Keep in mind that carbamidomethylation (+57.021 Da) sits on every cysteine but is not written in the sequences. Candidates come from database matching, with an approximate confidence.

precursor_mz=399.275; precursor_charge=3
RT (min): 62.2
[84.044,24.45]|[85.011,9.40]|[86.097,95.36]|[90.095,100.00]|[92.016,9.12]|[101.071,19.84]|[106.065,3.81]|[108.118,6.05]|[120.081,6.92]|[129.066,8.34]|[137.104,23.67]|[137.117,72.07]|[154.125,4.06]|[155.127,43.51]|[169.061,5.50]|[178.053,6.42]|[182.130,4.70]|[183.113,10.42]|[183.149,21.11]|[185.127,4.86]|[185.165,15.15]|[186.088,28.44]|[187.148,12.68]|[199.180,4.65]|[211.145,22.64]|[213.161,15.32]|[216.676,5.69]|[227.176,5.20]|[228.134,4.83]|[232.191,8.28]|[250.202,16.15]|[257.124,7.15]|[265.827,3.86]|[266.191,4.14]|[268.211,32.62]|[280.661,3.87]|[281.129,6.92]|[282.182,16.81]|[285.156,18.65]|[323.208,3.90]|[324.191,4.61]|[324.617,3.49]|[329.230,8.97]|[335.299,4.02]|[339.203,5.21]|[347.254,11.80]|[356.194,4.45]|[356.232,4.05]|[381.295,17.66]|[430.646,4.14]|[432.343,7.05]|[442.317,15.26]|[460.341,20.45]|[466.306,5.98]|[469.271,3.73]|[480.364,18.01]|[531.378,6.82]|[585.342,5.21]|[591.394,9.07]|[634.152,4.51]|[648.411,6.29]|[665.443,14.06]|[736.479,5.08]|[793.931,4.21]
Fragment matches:
y1 +K(+8.01): 155.127
y2 +L: 268.211
y3 +L: 381.295
y4 +V: 480.364
y6 +GQ: 665.443
y7 +A: 736.479
b2 +K(+8.01)L: 250.202
b3 +P: 347.254
b4 +L: 460.341
b5 +A: 531.378
b5(2+): 266.191
y1-18: 137.117
y5-17: 591.394
y6-17: 648.411
b2-18: 232.191
a4: 432.343
int(AGQ): 257.124
int(PLA): 282.182
int(GQV): 285.156
int(PLAG): 339.203
int(AGQV): 356.194
imm Q-17: 84.044
imm L/I: 86.097
imm Q: 101.071
First choice: K(+8.01)LPLAGQVLLK(+8.01)
ID confidence: high
Mods: a heavy SILAC label on K1 and a heavy SILAC label on K11
Molecular formula: C44[13C]12H102N10[15N]4O13
Calculated mass: 1194.8035 Da
Intensity explained: 53%
Protein: Insulin-like growth factor 2 mRNA-binding protein 2 (IGF2BP2, Q9Y6M1)
Position in protein: 27-37
Species: Homo sapiens
Precursor neutral mass: 1194.803 Da

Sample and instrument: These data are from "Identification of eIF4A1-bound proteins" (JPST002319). The sample derives from Homo sapiens. Experimental condition: strain: HEK293; material: cells; extract: streptavidin pulldown; silac mix: light naive cells vs heavy SBP-tagged eIF4A1-expressing cells. Enzyme: trypsin. Instrument | Q Exactive.